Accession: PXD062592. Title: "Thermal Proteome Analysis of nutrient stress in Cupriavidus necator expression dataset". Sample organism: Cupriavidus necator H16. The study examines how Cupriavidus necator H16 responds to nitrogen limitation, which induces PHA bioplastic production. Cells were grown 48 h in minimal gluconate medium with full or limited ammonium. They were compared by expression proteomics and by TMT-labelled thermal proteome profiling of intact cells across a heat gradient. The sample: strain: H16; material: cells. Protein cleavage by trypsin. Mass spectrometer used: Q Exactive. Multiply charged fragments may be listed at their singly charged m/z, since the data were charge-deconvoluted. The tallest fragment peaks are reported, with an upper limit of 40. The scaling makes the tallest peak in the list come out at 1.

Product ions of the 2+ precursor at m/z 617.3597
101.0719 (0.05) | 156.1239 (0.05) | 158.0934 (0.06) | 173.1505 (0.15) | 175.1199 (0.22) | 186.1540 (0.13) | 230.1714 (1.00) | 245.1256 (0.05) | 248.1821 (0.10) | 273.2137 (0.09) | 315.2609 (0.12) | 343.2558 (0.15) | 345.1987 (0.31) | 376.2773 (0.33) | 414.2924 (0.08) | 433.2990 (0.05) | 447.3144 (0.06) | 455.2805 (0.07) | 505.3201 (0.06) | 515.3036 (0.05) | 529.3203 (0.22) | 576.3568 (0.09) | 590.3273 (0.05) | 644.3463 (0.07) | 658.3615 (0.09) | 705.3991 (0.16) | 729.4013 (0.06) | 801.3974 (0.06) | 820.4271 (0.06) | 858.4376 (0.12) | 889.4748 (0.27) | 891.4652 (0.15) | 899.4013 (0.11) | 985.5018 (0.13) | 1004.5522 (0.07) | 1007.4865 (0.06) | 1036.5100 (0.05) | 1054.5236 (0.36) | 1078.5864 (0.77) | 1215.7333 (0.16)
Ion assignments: 376.2773 y1 | 505.3201 y2 | 576.3568 y3 | 705.3991 y4 | 820.4271 y5 | 891.4652 y6 | 343.2558 b1 | 414.2924 b2 | 529.3203 b3 | 658.3615 b4 | 729.4013 b5 | 858.4376 b6 | 315.2609 a1 | 230.1714 cleaved tag
Likeliest peptide: [TMT6plex]-LADEAEK[TMT6plex]
Match probability: 0.99
Chemical formula: C48[13C]8H94N10[15N]2O18
Mass error: +2.5 ppm
Bonds covered: 6 of 6
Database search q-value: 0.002
From protein: Chaperone protein HtpG (htpG, Q0K8D7)
Protein's organism: Cupriavidus necator